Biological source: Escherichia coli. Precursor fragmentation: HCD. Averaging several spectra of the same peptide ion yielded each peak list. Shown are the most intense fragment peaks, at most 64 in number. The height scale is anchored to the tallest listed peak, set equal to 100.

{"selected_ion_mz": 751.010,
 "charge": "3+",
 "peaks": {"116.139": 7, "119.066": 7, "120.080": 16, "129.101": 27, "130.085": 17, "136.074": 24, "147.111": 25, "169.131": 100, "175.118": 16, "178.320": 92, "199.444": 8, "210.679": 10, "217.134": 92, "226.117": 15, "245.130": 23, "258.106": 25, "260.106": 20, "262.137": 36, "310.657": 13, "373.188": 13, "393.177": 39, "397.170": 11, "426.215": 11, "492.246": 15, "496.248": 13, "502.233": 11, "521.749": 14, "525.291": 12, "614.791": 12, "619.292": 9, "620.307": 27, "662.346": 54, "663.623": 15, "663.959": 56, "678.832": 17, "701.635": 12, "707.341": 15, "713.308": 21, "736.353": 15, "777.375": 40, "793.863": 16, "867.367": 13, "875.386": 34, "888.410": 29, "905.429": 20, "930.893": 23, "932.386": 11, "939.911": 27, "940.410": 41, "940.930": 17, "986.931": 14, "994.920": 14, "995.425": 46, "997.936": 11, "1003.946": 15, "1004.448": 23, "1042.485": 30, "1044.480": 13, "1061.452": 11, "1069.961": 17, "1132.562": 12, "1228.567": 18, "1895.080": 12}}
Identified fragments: 147.111: y1, 262.137: y2, 393.177: y3, 492.246: y4, 662.346: y6, 777.375: y7, 905.429: y8, 1042.485: y9, 521.749: y9^2, 1228.567: y10, 614.791: y10^2, 678.832: y11^2, 736.353: y12^2, 793.863: y13^2, 875.386: y14^2, 939.911: y15^2, 1003.946: y16^2, 713.308: y17^3, 245.130: b2, 373.188: b3, 502.233: b4, 995.425: b16^2, 129.101: y1-H2O, 130.085: y1-NH3, 888.410: y8-NH3, 930.893: y15-H2O^2, 994.920: y16-H2O^2, 986.931: b16-NH3^2, 217.134: a2, 258.106: int(QE), 260.106: int(MQ), 136.074: imm. Y, 940.410: y15^2 isotope, 1004.448: y16^2 isotope
Assignment: LMQEYDDKWHQDGLVMDK 99%
Elemental formula: C98H147N25O32S2 | Monoisotopic mass: 2250.0085 Da | Matched intensity: 61% | Backbone bonds with an ion: 16 of 17 | Order not fixed by the main ion series: G13-L14